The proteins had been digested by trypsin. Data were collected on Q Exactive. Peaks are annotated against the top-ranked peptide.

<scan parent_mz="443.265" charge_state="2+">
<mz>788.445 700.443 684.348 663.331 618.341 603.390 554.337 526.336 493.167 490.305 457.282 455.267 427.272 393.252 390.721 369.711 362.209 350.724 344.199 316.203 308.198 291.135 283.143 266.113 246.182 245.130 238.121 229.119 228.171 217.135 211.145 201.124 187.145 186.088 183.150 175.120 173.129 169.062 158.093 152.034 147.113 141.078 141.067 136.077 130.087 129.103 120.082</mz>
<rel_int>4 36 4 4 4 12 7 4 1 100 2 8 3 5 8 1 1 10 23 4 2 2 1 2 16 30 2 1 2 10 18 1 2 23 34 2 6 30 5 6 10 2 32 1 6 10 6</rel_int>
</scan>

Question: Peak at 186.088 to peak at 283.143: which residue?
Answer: The difference is 97.055, which corresponds to proline (P), residue mass 97.053.

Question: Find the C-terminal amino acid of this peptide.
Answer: Lysine, i.e. K.

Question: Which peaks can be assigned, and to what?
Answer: 147.113 y1+ +K, 246.182 y2+ +V, 393.252 y3+ +F, 490.305 y4+ +P, 603.390 y5+ +L, 700.443 y6+ +P, 350.724 y6++, 186.088 b2+ +AN, 283.143 b3+ +P, 129.103 y1-H2O+, 130.087 y1-NH3+, 228.171 y2-H2O+, 169.062 b2-NH3+, 266.113 b3-NH3+, 158.093 a2+, 183.150 internal PL-CO, 211.145 internal PL, 217.135 internal PF-CO, 245.130 internal PF, 308.198 internal PLP, 344.199 internal PFV, 455.267 internal PLPF, 457.282 internal LPFV, 554.337 internal PLPFV, 120.082 immonium F

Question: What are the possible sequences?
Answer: ANPLPFVK, probability 99%

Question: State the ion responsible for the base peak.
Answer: The peak at m/z 490.305 is y4+: the last 4 residues (PFVK), charge 1+.

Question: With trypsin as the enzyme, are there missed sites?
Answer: Zero missed sites.